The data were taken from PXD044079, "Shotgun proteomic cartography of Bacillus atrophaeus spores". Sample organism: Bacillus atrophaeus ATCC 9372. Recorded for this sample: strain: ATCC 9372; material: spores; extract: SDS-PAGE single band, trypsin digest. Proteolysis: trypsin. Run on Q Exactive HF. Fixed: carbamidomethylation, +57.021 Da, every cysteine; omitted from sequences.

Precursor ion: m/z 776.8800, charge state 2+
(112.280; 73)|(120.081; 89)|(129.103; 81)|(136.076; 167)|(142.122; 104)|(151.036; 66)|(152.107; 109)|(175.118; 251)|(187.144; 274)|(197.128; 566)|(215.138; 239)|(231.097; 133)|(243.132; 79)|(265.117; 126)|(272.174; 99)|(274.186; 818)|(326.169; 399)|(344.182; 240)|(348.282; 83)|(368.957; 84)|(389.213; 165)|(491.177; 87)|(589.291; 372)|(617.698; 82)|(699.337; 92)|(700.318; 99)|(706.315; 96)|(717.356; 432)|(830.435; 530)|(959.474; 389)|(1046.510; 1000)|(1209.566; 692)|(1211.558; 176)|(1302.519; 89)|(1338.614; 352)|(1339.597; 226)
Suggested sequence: LTEYSELQAEDVR
Conf.: secure, 99%
Mods: none; Calculated monoisotopic mass: 1551.7417 Da; Bond coverage: 10 of 12; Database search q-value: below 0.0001; Protein: Choline esterase (BATR1942_07105, A0ABM5LX36); Location: 200-212; Protein's organism: Bacillus atrophaeus
Peak labels: 136.076 immonium Y | 175.118 y1 | 187.144 a2 | 197.128 b2-H2O | 215.138 b2 | 231.097 int. TE | 243.132 int. EL | 274.186 y2 | 326.169 b3-H2O | 344.182 b3 | 389.213 y3 | 589.291 y5 | 699.337 y6-H2O | 700.318 y6-NH3 | 717.356 y6 | 830.435 y7 | 959.474 y8 | 1046.510 y9 | 1209.566 y10 | 1338.614 y11